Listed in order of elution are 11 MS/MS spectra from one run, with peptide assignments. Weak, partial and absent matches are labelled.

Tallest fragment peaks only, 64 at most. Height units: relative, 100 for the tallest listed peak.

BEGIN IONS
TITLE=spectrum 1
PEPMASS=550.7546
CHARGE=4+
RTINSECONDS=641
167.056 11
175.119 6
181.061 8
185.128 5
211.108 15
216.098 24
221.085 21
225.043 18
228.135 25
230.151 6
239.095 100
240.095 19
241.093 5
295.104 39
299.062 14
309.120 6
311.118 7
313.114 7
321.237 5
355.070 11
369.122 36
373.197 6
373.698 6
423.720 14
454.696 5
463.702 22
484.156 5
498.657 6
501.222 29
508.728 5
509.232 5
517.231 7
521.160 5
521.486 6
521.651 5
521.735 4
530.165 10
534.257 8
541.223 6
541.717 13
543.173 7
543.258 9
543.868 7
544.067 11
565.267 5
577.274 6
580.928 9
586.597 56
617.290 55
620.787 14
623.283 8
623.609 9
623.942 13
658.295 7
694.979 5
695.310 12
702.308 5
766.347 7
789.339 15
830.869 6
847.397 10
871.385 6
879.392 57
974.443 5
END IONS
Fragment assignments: b2-NH3 211.11 | b2 228.14 | y15+++ 586.60 | y6 623.28 | y17+++ 658.30 | y13++ 766.35 | y14++ 830.87 | y15-CH4SO++ 847.40 | y15++ 879.39
Peptide: VQSQPEEQHEEKQNGSM(+15.99)AK 85%
Mods: oxidation on M17
Theoretical neutral mass: 2198.9862 Da
Mass error: +1.4 ppm
Intensity explained: 21%
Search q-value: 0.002
Order not fixed by the main ion series: V1-Q2, S3-Q4, E7-Q13, N14-K19

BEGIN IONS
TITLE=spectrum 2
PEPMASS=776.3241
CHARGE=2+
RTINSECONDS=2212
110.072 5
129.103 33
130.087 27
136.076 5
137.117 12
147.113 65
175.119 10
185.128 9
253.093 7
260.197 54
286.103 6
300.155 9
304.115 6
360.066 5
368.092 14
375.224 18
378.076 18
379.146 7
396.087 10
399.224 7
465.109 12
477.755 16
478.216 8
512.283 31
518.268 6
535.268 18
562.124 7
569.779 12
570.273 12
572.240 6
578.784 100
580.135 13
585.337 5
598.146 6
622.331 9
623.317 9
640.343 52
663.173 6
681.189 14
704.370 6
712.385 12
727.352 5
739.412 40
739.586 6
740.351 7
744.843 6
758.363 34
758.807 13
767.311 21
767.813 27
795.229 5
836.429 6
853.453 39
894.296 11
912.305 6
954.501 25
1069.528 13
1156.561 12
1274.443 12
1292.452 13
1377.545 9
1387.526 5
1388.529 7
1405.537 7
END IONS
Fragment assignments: none made
Peptide: no peptide assigned

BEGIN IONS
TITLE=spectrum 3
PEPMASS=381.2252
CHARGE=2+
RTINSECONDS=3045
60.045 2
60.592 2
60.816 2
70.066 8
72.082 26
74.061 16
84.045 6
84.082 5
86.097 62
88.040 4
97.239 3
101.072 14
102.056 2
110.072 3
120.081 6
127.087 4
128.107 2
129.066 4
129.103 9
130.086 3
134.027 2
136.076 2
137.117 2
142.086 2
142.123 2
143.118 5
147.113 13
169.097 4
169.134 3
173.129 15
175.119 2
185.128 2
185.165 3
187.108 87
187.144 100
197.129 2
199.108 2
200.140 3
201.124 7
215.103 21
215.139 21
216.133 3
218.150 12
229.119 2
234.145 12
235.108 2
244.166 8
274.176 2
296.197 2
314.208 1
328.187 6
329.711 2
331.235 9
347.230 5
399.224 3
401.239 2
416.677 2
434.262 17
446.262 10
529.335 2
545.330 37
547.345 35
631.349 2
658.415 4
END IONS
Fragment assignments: Imm-S 60.05 | Imm-V 72.08 | Imm-K-NH3 84.08 | Imm-L/I 86.10 | a1 88.04 | y1-H2O 129.10 | y1-NH3 130.09 | y1 147.11 | IS-CO internal 173.13 | a2 187.11 | IS internal 201.12 | b2 215.10 | y2-H2O 216.13 | y2 234.15 | y5++ 274.18 | b3 328.19 | y3 347.23 | ISLS internal 401.24 | y4 434.26 | y5-H2O 529.34 | y5 547.35
Peptide: DVISLSK 75%
Probably co-isolated: TLVDIAK, charge 2, m/z 380.24; its peaks: b2 215.14 | y2 218.15 | b3 314.21 | y3 331.24 | y4 446.26 | y5 545.33 | y6 658.42

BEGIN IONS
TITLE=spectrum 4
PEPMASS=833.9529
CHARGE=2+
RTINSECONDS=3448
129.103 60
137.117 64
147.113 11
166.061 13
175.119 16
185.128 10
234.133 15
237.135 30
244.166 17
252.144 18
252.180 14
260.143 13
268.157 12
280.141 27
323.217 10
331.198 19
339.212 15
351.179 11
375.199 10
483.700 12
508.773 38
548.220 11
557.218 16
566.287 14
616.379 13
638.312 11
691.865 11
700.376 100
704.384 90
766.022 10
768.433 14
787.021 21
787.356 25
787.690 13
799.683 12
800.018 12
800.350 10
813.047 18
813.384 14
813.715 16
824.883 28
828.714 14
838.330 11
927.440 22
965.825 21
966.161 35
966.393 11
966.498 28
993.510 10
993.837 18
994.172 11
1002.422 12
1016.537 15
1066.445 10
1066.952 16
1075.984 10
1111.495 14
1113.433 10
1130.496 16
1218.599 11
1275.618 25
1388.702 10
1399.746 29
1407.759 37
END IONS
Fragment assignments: none made
Peptide: no confident match

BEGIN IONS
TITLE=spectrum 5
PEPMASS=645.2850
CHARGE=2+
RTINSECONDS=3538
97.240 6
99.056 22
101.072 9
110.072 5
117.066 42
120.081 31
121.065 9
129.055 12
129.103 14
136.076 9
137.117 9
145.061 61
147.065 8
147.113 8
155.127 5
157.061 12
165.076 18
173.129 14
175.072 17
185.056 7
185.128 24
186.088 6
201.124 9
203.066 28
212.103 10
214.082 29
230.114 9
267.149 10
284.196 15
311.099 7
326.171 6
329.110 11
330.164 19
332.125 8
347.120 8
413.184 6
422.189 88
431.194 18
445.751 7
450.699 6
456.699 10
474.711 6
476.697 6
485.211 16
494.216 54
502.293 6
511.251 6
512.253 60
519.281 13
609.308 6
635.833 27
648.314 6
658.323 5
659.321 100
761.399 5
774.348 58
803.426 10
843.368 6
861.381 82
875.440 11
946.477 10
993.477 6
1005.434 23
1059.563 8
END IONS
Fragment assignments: none made
Peptide: no confident match

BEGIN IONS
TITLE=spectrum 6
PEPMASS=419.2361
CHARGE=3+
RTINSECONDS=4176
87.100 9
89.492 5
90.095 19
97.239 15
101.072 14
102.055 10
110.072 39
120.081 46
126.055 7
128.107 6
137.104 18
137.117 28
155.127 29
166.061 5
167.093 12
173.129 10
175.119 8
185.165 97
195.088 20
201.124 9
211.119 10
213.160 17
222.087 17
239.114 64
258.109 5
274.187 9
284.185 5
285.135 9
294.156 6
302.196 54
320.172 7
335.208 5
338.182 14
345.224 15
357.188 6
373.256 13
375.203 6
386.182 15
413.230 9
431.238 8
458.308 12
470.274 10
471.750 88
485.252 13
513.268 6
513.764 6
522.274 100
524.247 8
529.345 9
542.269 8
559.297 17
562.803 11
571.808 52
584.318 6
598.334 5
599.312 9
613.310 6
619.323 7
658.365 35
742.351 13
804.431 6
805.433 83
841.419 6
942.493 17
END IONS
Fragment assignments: none made
Peptide: none found

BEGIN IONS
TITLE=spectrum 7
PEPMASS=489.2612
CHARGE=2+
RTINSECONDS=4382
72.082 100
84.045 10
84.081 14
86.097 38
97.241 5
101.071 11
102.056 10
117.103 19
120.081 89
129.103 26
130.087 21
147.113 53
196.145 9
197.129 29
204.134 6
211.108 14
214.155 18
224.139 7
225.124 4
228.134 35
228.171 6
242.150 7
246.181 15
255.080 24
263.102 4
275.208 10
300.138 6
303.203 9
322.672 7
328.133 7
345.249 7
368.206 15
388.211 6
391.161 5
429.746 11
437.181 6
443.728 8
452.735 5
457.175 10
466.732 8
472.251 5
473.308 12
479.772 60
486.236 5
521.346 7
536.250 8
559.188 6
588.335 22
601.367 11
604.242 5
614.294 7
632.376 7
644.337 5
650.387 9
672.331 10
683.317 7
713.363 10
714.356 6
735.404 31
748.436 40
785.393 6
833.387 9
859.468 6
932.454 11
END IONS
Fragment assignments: Imm-V 72.08 | Imm-E-H2O 84.05 | Imm-K-NH3 84.08 | Imm-E 102.06 | Imm-F 120.08 | y1-H2O 129.10 | y1-NH3 130.09 | y1 147.11 | y2 275.21 | a2 300.14 | b2 328.13 | b3 457.18 | y4 521.35 | b4 604.24 | y5-H2O 632.38 | y5 650.39
Peptide: C(+125.05)VEFVKK 60%
Probably co-isolated: TDREGILFVM(+15.99)DR, charge 3, m/z 489.91; its peaks: y3 437.18 | y4 536.25 | b6 672.33 | y5 683.32

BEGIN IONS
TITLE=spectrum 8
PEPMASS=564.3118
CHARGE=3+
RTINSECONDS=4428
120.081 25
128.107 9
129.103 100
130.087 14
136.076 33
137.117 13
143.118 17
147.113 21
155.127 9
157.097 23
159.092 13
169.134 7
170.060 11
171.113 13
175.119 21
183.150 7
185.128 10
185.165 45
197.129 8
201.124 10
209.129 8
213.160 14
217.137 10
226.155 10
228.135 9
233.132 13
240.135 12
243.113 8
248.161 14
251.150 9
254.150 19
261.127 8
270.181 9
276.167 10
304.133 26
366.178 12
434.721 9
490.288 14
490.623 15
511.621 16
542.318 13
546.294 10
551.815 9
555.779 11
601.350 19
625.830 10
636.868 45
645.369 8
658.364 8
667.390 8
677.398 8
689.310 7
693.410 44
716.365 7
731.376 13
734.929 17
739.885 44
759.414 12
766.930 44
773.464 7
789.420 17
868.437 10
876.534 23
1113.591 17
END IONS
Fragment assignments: y1-H2O 129.10 | y1-NH3 130.09 | y1 147.11 | a2 185.17 | b2 213.16 | y2 248.16 | y11++ 625.83 | y13-NH3++ 731.38 | y13++ 739.89 | b7 789.42 | y10 1113.59
Peptide: LVLDHPNDNAQLLTK 85%
Mods: none
Theoretical neutral mass: 1689.9050 Da
Mass error: +5.1 ppm
Intensity explained: 29%
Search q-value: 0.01
Order not fixed by the main ion series: L1-V2, L3-D4, P6-N7, D8-L13

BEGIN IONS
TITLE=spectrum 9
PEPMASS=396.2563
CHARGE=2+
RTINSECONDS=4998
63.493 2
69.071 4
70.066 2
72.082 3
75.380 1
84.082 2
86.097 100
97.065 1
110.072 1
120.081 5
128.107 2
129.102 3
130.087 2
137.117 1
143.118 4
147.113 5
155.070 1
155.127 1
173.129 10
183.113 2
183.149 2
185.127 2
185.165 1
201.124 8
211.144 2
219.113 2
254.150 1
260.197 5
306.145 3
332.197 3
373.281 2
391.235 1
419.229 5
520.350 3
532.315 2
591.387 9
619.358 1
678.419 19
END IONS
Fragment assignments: Imm-K-NH3 84.08 | Imm-L/I 86.10 | Imm-F 120.08 | y1-H2O 129.10 | y1-NH3 130.09 | y1 147.11 | a2 173.13 | b2-H2O 183.11 | b2 201.12 | AF internal 219.11 | b3-H2O 254.15 | y2 260.20 | SAF internal 306.15 | AFL internal 332.20 | y3 373.28 | a4 391.24 | b4 419.23 | y4 520.35 | b5 532.32 | y5 591.39 | y6 678.42
Peptide: ISAFLLK 95%
Mods: none
Theoretical neutral mass: 790.4953 Da
Mass error: +3.5 ppm
Intensity explained: 86%
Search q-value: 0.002
Order not fixed by the main ion series: none

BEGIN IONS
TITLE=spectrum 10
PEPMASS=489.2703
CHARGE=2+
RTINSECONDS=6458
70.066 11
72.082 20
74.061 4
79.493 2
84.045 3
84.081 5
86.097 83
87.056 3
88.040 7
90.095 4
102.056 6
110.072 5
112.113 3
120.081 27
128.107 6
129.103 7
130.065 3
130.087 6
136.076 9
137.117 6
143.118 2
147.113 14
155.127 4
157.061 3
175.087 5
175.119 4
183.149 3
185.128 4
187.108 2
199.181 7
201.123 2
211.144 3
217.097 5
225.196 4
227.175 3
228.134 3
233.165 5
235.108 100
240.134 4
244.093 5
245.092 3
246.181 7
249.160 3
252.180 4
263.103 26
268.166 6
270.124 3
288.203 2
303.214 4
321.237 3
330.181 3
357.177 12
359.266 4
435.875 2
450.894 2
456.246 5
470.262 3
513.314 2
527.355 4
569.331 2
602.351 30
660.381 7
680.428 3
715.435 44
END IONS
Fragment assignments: Imm-V 72.08 | Imm-E-H2O 84.05 | Imm-K-NH3 84.08 | Imm-L/I 86.10 | Imm-N 87.06 | a1 88.04 | Imm-E 102.06 | Imm-F 120.08 | y1-H2O 129.10 | y1-NH3 130.09 | y1 147.11 | IN internal 228.13 | a2 235.11 | NE internal 244.09 | b2-H2O 245.09 | y2 246.18 | b2 263.10 | INE internal 357.18 | y3 359.27 | NELV internal 456.25 | INEL internal 470.26 | y5 602.35 | y6 715.44
Peptide: DFINELVK 70%

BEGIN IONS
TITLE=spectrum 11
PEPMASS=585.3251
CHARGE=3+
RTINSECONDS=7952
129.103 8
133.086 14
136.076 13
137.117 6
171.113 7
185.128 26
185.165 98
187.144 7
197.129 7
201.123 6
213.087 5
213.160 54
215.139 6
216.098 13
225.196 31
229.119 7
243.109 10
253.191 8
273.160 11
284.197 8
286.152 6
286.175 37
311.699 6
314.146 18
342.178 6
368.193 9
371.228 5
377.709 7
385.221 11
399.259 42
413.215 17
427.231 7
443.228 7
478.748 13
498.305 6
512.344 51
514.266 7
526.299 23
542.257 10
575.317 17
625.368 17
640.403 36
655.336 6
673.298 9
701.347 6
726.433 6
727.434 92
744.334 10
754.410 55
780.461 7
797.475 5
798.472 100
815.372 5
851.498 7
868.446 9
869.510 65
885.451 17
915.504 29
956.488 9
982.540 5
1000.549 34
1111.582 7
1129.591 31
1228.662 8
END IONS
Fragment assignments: none made
Peptide: unassigned

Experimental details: Sample: Drosophila melanogaster. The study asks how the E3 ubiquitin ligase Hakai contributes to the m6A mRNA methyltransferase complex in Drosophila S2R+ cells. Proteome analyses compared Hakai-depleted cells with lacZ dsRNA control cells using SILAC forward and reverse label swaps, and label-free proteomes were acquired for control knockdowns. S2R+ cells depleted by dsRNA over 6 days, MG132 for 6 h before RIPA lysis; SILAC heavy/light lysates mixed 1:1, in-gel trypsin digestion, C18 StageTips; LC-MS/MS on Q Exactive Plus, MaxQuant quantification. Sample details: strain: S2R+; material: cells; silac mix: Hakai knockdown (heavy) vs lacZ control knockdown (light), forward. Proteins were digested with trypsin. The mass spectrometer used was Q Exactive Plus, with HCD as the fragmentation method.